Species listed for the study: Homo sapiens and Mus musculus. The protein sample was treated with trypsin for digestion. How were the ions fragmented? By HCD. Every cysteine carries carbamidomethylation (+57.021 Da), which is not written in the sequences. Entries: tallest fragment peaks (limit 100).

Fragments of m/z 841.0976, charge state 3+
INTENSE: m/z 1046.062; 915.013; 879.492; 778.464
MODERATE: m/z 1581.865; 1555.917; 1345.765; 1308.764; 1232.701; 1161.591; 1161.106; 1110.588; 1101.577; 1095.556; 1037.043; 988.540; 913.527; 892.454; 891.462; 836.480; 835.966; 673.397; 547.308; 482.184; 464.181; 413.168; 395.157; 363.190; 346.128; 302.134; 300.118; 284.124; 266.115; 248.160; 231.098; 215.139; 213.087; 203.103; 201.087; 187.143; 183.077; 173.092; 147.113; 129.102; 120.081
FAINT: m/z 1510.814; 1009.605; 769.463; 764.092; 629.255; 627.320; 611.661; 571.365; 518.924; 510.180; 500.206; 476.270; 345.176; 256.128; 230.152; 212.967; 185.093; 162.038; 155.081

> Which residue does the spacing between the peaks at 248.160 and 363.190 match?
Difference 115.030, in line with aspartate (D) (residue mass 115.027).

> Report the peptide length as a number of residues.
Its length is 23 residues.

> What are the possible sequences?
  EATES(+27.99)FASDPILYRPVAVALDTK | good

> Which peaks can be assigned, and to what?
120.081 → imm(F)
129.102 → y1-H2O
147.113 → y1
173.092 → a2
183.077 → b2-H2O
185.093 → int(DP-CO)
201.087 → b2
203.103 → int(TE-CO)
213.087 → int(DP)
230.152 → y2-H2O
231.098 → int(TE)
248.160 → y2
284.124 → b3-H2O
300.118 → int(SDP)
302.134 → b3
345.176 → y3-H2O
363.190 → y3
413.168 → b4-H2O
476.270 → y4
547.308 → y5
673.397 → y12(2+)
769.463 → y14-H2O(2+)
778.464 → y14(2+)
835.966 → y15(2+)
879.492 → y16(2+)
913.527 → y9
915.013 → y17(2+)
988.540 → y18(2+)
1037.043 → y19-H2O(2+)
1046.062 → y19(2+)
1101.577 → y20-H2O(2+)
1110.588 → y20(2+)
1161.106 → y21(2+)
1232.701 → y11
1555.917 → y14

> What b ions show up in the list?
b2 and b3.

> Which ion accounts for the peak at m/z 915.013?
You are looking at y17(2+) at m/z 915.013, which corresponds to the last 17 residues (ASDPILYRPVAVALDTK), charge 2+.